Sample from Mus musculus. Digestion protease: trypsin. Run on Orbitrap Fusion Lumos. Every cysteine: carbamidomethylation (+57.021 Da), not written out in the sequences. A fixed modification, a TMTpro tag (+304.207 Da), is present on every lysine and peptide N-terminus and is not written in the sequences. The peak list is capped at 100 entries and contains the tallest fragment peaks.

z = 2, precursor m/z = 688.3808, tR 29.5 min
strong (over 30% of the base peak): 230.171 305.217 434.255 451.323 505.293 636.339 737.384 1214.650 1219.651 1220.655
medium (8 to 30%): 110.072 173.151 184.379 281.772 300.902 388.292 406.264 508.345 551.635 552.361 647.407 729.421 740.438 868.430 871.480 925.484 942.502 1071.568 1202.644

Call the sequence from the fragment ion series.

Neutral mass 1374.747 Da (precursor m/z 688.3808, 2+).

y-ion series, C-terminus onward, starting at 19.018 (water plus a proton):
y1 451.323: +432.305 = K(+304.21)
y2 508.345: +57.022 = G
y4 740.438: +232.093 = a gap, perhaps M + T
y5 871.480: +131.042 = M
y6 942.502: +71.022 = A
Subtract the last y ion from the whole peptide (MH+): 433.25 = E with the terminal +304.21

b ladder from the N-terminus, baseline proton = 1.007:
b1 434.255: +433.248 = E with the terminal +304.21
b2 505.293: +71.038 = A
b3 636.339: +131.046 = M
b4 737.384: +101.045 = T
b5 868.430: +131.046 = M
Mass difference, last b ion to MH+ minus H2O: 489.31 = a gap, perhaps G + K(+304.21)

The sequence assigned to this spectrum is EAMTMGK, and its computed mass is 1374.750 Da.

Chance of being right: 0.90
Matched peaks:
305.217,intact tag
406.264,a(1)
434.255,b(1)
451.323,y(1)
505.293,b(2)
508.345,y(2)
636.339,b(3)
737.384,b(4)
740.438,y(4)
868.430,b(5)
871.480,y(5)
925.484,y(6)-NH3
942.502,y(6)